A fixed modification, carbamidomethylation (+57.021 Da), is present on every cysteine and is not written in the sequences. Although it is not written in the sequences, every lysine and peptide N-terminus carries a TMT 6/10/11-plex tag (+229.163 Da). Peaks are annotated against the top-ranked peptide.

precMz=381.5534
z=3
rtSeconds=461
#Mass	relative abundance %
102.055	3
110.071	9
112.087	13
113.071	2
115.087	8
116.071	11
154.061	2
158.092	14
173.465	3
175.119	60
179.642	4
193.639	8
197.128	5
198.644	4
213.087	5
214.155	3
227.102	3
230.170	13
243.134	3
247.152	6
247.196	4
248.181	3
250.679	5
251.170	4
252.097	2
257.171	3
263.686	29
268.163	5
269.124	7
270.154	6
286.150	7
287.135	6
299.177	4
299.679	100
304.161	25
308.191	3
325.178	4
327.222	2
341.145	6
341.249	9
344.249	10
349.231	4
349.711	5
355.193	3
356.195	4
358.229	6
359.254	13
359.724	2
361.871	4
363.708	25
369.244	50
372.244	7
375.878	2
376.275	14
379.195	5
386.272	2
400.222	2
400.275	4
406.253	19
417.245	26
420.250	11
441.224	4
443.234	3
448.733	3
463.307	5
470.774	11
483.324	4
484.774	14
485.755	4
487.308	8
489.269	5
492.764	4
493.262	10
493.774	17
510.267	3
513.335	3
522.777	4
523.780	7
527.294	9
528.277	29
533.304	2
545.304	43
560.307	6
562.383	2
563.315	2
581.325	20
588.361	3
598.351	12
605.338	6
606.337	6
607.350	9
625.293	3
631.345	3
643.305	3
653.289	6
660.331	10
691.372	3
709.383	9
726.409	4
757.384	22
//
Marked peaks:
102.055: immonium E
112.087: immonium R-NH3
158.092: y1-NH3
175.119: y1
193.639: b1^2
213.087: internal-PD
230.170: whole tag
243.134: internal-LE
286.150: y2-H2O
287.135: y2-NH3
299.679: b3^2
304.161: y2
341.145: internal-PDQ
355.193: b4-NH3^2
363.708: b4^2
375.878: parent-NH3^3
379.195: y6^2
386.272: b1
400.222: y3-NH3
417.245: y3
420.250: b5^2
483.324: b2
484.774: b6^2
527.294: y4-H2O
528.277: y4-NH3
545.304: y4
581.325: b3-NH3
598.351: b3
643.305: y5-NH3
660.331: y5
709.383: b4-NH3
726.409: b4
757.384: y6
Possible peptides: {"RPDQLER": 0.99}
PTMs: only the fixed ones; Monoisotopic mass: 1141.6407 Da; Mass error: -2.0 ppm; Explained intensity: 54%; Bond coverage: 6 of 6; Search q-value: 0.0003; Precursor neutral mass: 1141.638 Da

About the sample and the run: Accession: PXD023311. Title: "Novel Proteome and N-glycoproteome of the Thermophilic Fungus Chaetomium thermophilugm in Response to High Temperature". Sampled organism(s): Thermochaetoides thermophila. Sample conditions: strain: CGMCC 3.17990; material: mycelium; medium: CCM medium; time: 3 days growth; temperature: 30, 50 and 55 °C mixed in one TMT set; fraction: 13. The digesting enzyme was trypsin. The mass spectrometer used was Q Exactive Plus, with HCD as the fragmentation method.